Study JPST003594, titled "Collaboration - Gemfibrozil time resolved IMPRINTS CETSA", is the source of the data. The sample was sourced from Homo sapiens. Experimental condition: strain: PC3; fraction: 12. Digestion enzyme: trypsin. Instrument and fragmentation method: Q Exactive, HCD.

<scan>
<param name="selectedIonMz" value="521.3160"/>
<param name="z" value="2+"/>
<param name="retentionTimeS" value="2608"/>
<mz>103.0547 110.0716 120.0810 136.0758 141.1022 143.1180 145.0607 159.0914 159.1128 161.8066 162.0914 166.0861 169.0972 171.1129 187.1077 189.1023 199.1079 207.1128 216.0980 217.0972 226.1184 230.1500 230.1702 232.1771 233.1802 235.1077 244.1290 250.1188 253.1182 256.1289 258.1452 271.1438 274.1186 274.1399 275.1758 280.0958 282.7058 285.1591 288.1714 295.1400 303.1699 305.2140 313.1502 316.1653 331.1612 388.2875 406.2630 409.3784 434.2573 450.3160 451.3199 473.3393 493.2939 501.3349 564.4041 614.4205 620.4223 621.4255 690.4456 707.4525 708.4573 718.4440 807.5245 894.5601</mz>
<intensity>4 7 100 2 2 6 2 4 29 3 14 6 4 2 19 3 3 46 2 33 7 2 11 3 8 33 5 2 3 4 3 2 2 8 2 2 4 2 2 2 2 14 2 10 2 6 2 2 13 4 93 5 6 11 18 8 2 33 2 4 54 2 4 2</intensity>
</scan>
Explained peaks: y1 = 451.3199, y2 = 564.4041, y3 = 621.4255, y4 = 708.4573, y5 = 807.5245, y6 = 894.5601, b2 = 235.1077, y4-H2O = 690.4456, b2-H2O = 217.0972, b3-H2O = 316.1653, a2 = 207.1128, int. GL-CO = 143.1180, int. SG = 145.0607, int. SV-CO = 159.1128, int. SV-H2O = 169.0972, int. GL = 171.1129, int. SV = 187.1077, int. VSG-H2O = 226.1184, int. VSG = 244.1290, int. SVS-H2O = 256.1289, int. SGL = 258.1452, int. SVS = 274.1399, int. SVSG = 331.1612, F immonium = 120.0810, whole tag = 305.2140
Rank 1: FSVSGLK(tmtpro) (confident, 99%)
Modified residues: a TMTpro tag on K7
Molecular formula: C42[13C]7H81N9[15N]2O13
Calculated monoisotopic mass: 1040.6191 Da
Share of listed intensity explained: 76%
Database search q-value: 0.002
Neutral mass: 1040.617 Da
Stretches of unproven order: none